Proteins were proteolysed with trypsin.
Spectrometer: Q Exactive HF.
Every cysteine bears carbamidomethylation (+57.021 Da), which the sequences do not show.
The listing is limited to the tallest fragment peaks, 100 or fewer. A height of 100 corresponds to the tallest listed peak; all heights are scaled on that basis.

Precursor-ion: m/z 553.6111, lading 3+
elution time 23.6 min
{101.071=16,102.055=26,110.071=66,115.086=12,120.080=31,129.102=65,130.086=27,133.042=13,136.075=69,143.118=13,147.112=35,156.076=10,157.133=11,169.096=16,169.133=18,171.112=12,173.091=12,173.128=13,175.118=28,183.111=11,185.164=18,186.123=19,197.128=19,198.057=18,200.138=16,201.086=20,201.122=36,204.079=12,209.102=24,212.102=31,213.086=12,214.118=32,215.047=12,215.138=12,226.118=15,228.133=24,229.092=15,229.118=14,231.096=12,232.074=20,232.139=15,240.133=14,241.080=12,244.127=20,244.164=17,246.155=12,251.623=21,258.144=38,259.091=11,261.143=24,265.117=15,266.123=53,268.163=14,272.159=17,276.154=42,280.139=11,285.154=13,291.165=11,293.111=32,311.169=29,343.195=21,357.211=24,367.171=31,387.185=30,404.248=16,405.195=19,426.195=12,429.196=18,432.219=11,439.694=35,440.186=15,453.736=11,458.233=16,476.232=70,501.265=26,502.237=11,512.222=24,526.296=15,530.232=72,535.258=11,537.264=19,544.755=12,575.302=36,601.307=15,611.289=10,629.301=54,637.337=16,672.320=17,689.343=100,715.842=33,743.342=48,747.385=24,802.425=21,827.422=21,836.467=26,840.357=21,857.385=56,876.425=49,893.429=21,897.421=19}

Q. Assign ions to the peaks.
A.
ion	m/z
y6	689.343
b4	530.232
y4	476.232
immonium Y	136.075
immonium H	110.071
y1-H2O	129.102
b7	857.385
b5	629.301
b2	266.123
b6	743.342
y2	276.154
y2-H2O	258.144
y5	575.302
y1	147.112
internal VN	214.118
b3	367.171
y3-H2O	387.185
y1-NH3	130.086
immonium E	102.055
b4-H2O	512.222
internal NL	228.133
b7-NH3	840.357
y7	802.425
internal AE	201.086
internal VN-CO	186.123
y3	405.195
b7^2+	429.196
y6-NH3	672.320
internal NL-CO	200.138
immonium Q	101.071
internal TY	265.117
internal NN	229.092
a5	601.307
internal NVA	285.154
internal VA-CO	143.118
internal AE-CO	173.091
internal EE-CO	231.096
internal VA	171.112
internal EE-H2O	241.080
a4	502.237
internal EE	259.091
b5-H2O	611.289

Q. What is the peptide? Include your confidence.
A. HQTYVNNLNVAEEK, probability 99%

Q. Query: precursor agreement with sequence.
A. Against the calculated m/z of 553.6093, the error is +3.3 ppm.

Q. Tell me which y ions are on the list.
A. y1, y2, y3, y4, y5, y6 and y7.